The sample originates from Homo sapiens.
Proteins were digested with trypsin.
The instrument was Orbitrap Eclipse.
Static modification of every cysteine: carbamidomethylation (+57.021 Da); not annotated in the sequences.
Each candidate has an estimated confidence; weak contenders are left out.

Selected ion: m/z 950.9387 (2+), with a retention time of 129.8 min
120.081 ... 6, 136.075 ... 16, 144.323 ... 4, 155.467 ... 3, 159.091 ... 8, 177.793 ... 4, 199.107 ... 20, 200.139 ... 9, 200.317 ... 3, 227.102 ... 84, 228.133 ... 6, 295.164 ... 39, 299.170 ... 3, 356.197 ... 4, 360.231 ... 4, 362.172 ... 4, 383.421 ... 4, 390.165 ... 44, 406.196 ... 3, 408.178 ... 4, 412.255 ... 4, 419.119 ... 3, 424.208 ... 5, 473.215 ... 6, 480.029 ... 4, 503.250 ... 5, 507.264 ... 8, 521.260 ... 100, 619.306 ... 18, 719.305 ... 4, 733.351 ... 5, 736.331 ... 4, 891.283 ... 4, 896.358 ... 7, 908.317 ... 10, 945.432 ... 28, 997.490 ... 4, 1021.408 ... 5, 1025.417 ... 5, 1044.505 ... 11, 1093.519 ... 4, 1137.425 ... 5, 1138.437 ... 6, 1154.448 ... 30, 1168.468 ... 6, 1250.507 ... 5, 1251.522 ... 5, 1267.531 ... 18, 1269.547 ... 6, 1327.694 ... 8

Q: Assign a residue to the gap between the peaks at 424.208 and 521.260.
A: The observed gap, 97.052, agrees with the residue mass of proline (P), 97.053.

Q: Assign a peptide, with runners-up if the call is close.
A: VFIM[Oxidation]DNCEELIPEYL (confident)

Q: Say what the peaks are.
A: 521.260 y4, 227.102 PE internal, 390.165 PEY internal, 295.164 y2, 1154.448 b9, 199.107 PE-CO internal, 1267.531 b10, 136.075 Imm-Y, 507.264 b4, 896.358 b7, 1138.437 b9-NH3 13C, 120.081 Imm-F, 1250.507 b10-NH3, 1137.425 b9-NH3, 503.250 y4-H2O, 1025.417 b8, 424.208 y3, 736.331 b6, 719.305 b6-NH3, 360.231 b3, 406.196 y3-H2O, 419.119 CEE internal